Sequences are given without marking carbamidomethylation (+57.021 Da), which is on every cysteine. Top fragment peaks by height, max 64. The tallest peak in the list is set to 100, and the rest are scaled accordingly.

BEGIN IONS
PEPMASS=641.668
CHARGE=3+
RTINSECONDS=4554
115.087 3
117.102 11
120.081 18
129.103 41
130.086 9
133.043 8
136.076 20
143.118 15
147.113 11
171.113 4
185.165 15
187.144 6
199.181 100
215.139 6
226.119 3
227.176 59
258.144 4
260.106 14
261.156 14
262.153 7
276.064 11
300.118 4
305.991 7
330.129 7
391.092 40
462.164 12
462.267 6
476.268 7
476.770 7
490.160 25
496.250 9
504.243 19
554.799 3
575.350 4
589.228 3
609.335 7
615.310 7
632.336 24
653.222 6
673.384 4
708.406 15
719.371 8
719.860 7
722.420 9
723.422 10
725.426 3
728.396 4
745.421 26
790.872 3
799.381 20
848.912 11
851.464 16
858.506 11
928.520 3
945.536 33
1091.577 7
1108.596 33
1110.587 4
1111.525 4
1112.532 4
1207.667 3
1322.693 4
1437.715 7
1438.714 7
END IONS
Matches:
* LLVCDDVYSIIKNENK | 0.99
Modifications: only the fixed ones; Theoretical neutral mass: 1921.9819 Da; Matched intensity: 71%; Bond coverage: 13 of 15; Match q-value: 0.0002; Observed mass: 1921.982 Da; Residues the ladder does not order: N13-E14
Fragment annotation:
129.103	y1-H2O
130.086	y1-NH3
133.043	immonium C(cam)
136.076	immonium Y
147.113	y1
199.181	a2
227.176	b2
260.106	int. VC
261.156	y2
276.064	int. CD
330.129	int. DDV
391.092	int. CDD
490.160	int. VCDD
504.243	y4
554.799	y9++
615.310	y5-NH3
632.336	y5
719.371	y12++
728.396	y6-NH3
745.421	y6
790.872	y13-NH3++
799.381	y13++
848.912	y14++
858.506	y7
945.536	y8
1091.577	y9-NH3
1108.596	y9
1207.667	y10
1322.693	y11
1437.715	y12
1438.714	y12 M+1
Likely also present: ESTIEFLTSVR (2+), giving y4 462.267, y5 575.350, y6 722.420, y7 851.464

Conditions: Biological source: Clostridioides difficile 630. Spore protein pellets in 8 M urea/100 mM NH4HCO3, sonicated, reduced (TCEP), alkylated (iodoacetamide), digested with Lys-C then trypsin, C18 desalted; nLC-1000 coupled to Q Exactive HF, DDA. Sample conditions: strain: 630; material: spores; extract: total spore proteins, urea 8 M. The peptides come from proteins digested with trypsin. Peptides were fragmented with HCD and the spectra were recorded on Q Exactive HF.